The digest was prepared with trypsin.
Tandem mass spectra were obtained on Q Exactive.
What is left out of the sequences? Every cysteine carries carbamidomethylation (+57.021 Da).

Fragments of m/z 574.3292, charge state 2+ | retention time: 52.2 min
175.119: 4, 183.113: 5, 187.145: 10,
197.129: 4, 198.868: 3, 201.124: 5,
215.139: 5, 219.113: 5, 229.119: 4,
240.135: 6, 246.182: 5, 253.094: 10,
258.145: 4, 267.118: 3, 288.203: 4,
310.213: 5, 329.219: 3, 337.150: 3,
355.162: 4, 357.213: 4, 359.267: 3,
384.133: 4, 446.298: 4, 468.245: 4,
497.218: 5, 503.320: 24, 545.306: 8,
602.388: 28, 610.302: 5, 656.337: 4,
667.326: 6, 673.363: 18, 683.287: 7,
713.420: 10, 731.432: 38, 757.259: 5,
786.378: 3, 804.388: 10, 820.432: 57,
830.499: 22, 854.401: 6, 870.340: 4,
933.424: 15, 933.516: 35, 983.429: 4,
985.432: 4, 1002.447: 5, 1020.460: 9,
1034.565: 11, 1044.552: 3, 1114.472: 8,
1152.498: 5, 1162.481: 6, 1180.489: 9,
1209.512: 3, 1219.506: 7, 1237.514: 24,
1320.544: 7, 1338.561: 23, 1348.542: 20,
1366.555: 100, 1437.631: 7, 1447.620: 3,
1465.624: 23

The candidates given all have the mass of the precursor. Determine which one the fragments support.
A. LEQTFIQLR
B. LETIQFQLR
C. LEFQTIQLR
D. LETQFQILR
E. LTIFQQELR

Candidate E. b and y ions that find a matching peak: 3 for A, 3 for B, 3 for C, 3 for D and 8 for E.

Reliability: very high, 99%
Matched peaks: y(1) = 175.12; a(2) = 187.15; b(2)-H2O = 197.13; b(2) = 215.14; y(2) = 288.20; b(3)-H2O = 310.21; y(4) = 545.31; y(5)-NH3 = 656.34; y(5) = 673.36; y(6) = 820.43; y(7) = 933.52; y(8) = 1034.57